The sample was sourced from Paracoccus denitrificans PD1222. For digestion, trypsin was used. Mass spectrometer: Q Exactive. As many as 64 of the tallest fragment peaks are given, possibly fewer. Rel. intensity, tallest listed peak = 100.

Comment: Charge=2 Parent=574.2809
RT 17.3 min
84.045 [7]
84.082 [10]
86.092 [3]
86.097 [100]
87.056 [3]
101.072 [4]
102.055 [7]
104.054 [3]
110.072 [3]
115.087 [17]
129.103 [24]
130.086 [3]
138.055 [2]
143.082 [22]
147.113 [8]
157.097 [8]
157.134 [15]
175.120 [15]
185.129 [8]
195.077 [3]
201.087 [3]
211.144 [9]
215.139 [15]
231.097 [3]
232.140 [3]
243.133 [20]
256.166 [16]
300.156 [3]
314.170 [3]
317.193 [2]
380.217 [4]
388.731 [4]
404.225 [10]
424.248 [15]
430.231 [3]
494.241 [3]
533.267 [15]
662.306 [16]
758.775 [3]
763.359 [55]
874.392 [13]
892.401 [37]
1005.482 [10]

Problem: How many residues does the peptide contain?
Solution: A total of 11 residues.

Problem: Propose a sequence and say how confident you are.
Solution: AALETEESAAR
Estimated probability: 0.99

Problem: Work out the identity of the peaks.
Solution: E-H2O immonium at 84.045 | L/I immonium at 86.097 | E immonium at 102.055 | a2 at 115.087 | b2 at 143.082 | AL-CO internal at 157.134 | y1 at 175.120 | AL internal at 185.129 | LE-CO internal at 215.139 | ET internal at 231.097 | LE internal at 243.133 | b3 at 256.166 | ALE internal at 314.170 | y3 at 317.193 | y4 at 404.225 | y9-H2O++ at 494.241 | y5 at 533.267 | y6 at 662.306 | y7 at 763.359 | y8-H2O at 874.392 | y8 at 892.401 | y9 at 1005.482

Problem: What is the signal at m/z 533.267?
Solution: The ion y5 gives the peak at m/z 533.267; it corresponds to the last 5 residues (ESAAR), charge 1+.

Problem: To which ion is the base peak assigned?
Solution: What appears at m/z 86.097 is L/I immonium, namely the immonium ion of leucine or isoleucine.